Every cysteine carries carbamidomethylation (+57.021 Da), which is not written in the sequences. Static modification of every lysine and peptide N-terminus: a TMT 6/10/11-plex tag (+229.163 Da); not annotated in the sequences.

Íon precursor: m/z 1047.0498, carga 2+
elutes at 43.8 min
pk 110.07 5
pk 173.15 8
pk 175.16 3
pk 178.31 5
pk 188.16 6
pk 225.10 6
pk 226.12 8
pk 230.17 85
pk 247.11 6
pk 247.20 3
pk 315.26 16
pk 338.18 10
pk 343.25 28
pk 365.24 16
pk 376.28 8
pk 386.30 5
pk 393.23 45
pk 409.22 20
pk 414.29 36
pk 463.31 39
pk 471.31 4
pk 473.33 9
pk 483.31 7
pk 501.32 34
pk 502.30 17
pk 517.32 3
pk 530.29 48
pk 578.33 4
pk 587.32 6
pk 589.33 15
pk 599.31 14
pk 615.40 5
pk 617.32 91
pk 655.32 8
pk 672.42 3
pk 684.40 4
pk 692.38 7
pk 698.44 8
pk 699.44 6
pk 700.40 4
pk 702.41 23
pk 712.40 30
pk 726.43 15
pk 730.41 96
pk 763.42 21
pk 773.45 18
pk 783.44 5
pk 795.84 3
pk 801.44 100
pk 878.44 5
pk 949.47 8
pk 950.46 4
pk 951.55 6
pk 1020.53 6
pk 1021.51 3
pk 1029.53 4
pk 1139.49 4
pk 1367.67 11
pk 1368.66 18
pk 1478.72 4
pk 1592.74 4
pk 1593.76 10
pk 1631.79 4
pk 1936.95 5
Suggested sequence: LASPQPSYAADANDSK
Certainty: 99%
Runners-up: none
Mods: only the fixed ones; Formula: C85[13C]8H147N21[15N]2O31; Mass error: +0.4 ppm; Explained intensity: 33%; Bond coverage: 12 of 15; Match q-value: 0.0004; Precursor neutral mass: 2092.085 Da
Peak assignments:
| m/z | ion |
|---|---|
| 230.17 | cleaved tag |
| 315.26 | a(1) |
| 343.25 | b(1) |
| 376.28 | y(1) |
| 386.30 | a(2) |
| 414.29 | b(2) |
| 463.31 | y(2) |
| 473.33 | a(3) |
| 483.31 | b(3)-H2O |
| 501.32 | b(3) |
| 578.33 | y(3) |
| 692.38 | y(4) |
| 698.44 | a(5) |
| 726.43 | b(5) |
| 763.42 | y(5) |
| 878.44 | y(6) |
| 949.47 | y(7) |
| 1020.53 | y(8) |
| 1367.67 | y(11) |
| 1478.72 | y(12)-NH3 |

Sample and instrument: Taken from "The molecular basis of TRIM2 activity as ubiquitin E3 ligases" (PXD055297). The study covers Homo sapiens and Mus musculus. The study identifies ubiquitination substrates of the E3 ligase TRIM2 with ubiquitin-specific proximity labelling and TMT proteomics in transfected HEK293-T cells, maps TMEM106B ubiquitination sites and interactors, and profiles the full proteome of wild type versus TRIM2/TRIM3 double knockout mouse stem cell-derived neurons. Sample conditions: method: TMT isobaric labelling, high pH reversed-phase fractionation, nanoLC-MS/MS DDA; fraction: fraction 11. Protease used: trypsin. These are HCD spectra.